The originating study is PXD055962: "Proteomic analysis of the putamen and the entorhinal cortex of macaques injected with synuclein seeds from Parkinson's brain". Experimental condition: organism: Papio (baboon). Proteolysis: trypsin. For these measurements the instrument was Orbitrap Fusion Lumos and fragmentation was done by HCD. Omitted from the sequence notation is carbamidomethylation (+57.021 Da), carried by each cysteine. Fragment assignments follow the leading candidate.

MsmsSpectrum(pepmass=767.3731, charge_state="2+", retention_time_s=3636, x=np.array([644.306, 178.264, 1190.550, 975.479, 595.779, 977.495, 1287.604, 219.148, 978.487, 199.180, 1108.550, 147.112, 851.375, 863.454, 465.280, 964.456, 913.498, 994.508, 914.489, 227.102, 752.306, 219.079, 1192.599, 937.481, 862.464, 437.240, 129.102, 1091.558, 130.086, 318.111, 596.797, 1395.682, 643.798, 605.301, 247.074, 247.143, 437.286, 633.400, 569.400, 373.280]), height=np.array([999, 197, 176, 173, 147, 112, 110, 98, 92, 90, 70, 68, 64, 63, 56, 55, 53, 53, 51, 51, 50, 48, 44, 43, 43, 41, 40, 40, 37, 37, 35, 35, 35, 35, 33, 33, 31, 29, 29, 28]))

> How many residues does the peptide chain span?
Residues: 13.

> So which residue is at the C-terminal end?
Lysine, written K.

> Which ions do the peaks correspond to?
| m/z | ion |
|---|---|
| 129.102 | y1-H2O |
| 130.086 | y1-NH3 |
| 147.112 | y1 |
| 219.148 | a2 |
| 227.102 | int. PE |
| 247.143 | b2 |
| 437.240 | int. PPEI |
| 595.779 | y10^2 |
| 644.306 | y11^2 |
| 752.306 | y6 |
| 851.375 | y7 |
| 964.456 | y8 |
| 1190.550 | y10 |
| 1287.604 | y11 |

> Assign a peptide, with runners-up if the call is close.
VFPPEIVEQMGCK
Assignment confidence: 99%
Probable second peptide in the scan: IITHPNFNGNTLDNDIM[Oxidation]LIK (3+, m/z 767.06): y3 373.280, b4 465.280, y5 633.400, y7 862.464, b8 937.481, y8 977.495, b9 994.508, b10 1108.550